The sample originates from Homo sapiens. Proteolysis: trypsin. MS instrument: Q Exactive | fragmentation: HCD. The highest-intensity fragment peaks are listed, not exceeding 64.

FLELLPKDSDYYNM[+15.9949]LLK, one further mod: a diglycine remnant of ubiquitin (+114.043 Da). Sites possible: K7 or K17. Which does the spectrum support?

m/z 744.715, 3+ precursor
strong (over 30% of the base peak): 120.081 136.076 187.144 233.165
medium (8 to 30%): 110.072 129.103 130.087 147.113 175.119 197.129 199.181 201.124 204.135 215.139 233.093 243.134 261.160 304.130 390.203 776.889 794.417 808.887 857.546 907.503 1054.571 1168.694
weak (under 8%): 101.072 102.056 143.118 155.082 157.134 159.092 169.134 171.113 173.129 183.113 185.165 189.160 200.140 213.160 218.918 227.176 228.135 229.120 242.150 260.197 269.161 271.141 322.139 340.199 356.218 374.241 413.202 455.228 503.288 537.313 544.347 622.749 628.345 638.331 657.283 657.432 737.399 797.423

The modification is placed on K7, which gives FLELLPK[+114.0429]DSDYYNM[+15.9949]LLK. Putting the modification on K7 matches y1 at 147.113, y3^2 at 187.144 and y2 at 260.197; putting it on K17 does not.

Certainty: 0.99
Peak labels:
120.081: F immonium
233.165: a2
136.076: Y immonium
187.144: y3^2
261.160: b2
808.887: y12^2
215.139: internal LE-CO
776.889: y12-CH4SO^2
243.134: internal LE
147.113: y1
129.103: y1-H2O
390.203: b3
130.087: y1-NH3
199.181: internal LL-CO
503.288: b4
340.199: internal PK[+114.0429]
260.197: y2
227.176: internal LL
102.056: E immonium
455.228: internal PK[+114.0429]D
657.283: internal PK[+114.0429]DSD
356.218: internal LEL
797.423: y6